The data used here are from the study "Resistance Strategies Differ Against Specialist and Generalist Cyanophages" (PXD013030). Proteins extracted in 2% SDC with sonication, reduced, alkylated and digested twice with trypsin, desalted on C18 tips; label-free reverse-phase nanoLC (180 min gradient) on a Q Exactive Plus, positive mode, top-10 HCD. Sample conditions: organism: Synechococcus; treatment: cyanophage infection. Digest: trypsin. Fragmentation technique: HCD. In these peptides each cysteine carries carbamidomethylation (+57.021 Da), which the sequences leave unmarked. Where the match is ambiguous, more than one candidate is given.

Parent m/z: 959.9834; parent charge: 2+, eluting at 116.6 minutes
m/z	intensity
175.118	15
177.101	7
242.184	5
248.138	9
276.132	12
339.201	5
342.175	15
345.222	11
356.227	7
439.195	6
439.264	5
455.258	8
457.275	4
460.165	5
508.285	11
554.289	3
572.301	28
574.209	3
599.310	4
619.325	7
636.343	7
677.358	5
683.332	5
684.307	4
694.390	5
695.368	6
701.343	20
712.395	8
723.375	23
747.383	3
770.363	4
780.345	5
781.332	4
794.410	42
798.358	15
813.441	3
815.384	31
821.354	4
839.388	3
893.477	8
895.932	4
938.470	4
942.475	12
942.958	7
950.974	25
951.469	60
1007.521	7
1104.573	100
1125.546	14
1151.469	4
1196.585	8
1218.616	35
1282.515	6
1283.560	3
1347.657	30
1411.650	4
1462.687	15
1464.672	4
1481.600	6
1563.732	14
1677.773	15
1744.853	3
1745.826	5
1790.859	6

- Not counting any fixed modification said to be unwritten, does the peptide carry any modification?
  No reportable modification.

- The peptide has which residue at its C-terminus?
  Arginine, symbol R.

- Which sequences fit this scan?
  KLNTDENPNVASQYGIR - high

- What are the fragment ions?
  175.118 y1
242.184 b2
339.201 b3-NH3
345.222 y3
356.227 b3
439.264 b4-H2O
457.275 b4
460.165 int. NTDE
508.285 y4
554.289 b5-H2O
572.301 b5
636.343 y5
683.332 b6-H2O
701.343 b6
723.375 y6
794.410 y7
798.358 b7-NH3
815.384 b7
839.388 y15++
893.477 y8
895.932 y16++
950.974 precursor-H2O++
951.469 precursor-NH3++
1007.521 y9
1104.573 y10
1125.546 b10
1196.585 b11
1218.616 y11
1347.657 y12
1462.687 y13
1563.732 y14
1677.773 y15
1744.853 b16
1790.859 y16

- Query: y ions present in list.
  y1, y3, y4, y5, y6, y7, y8, y9, y10, y11, y12, y13, y14, y15 and y16.

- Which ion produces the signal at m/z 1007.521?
  The signal at m/z 1007.521 corresponds to y9, namely the last 9 residues (NVASQYGIR), charge 1+.